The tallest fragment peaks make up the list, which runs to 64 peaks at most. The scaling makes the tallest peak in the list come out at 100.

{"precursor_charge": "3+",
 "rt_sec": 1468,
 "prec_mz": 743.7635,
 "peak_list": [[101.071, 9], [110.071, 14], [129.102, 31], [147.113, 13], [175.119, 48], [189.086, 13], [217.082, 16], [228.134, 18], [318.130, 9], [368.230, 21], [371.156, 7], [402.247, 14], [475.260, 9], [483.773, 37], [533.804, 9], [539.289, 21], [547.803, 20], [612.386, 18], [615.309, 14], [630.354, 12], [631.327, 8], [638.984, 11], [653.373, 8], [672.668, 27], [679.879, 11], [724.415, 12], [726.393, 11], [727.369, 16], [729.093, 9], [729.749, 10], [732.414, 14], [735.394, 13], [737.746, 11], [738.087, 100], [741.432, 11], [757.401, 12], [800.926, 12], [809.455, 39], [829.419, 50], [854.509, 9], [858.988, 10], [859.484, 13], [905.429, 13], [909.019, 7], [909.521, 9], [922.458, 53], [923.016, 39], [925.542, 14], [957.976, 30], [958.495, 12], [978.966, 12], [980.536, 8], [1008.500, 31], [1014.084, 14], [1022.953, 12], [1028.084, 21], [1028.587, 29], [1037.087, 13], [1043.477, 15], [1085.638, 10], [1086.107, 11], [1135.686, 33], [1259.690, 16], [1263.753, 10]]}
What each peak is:
175.12 → y1
612.39 → y5
741.43 → y6
854.51 → y7
925.54 → y8
1135.69 → y10
1263.75 → y11
980.54 → y16²⁺
1037.09 → y17²⁺
483.77 → b7²⁺
547.80 → b8²⁺
809.46 → b13²⁺
858.99 → b14²⁺
923.02 → b15²⁺
1028.08 → b17²⁺
368.23 → y3-NH3
1028.59 → y17-NH3²⁺
475.26 → b7-NH3²⁺
539.29 → b8-NH3²⁺
679.88 → b11-NH3²⁺
738.09 → prec-NH3³⁺
228.13 → internal VQ
101.07 → immonium Q
110.07 → immonium H
859.48 → b14²⁺ isotope
Call: RLQQHFRQPLAIEVQPLR
Assignment confidence: near certain, 99%
Modified residues: none; Chemical formula: C100H165N33O25; Calculated monoisotopic mass: 2228.2654 Da; Mass error: +1.4 ppm; Share of listed intensity explained: 49%; From protein: Multifunctional fusion protein (msrB, B2UQK3)

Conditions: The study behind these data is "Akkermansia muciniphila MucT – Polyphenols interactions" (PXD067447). Organism: Akkermansia muciniphila ATCC BAA-835. Sample conditions: strain: MucT (ATCC BAA-835); material: cells; medium: basal medium; treatment: vehicle control; time: 21 h. Peptides were produced with trypsin as the protease. Note that the data were acquired on Orbitrap Exploris 480 with HCD fragmentation.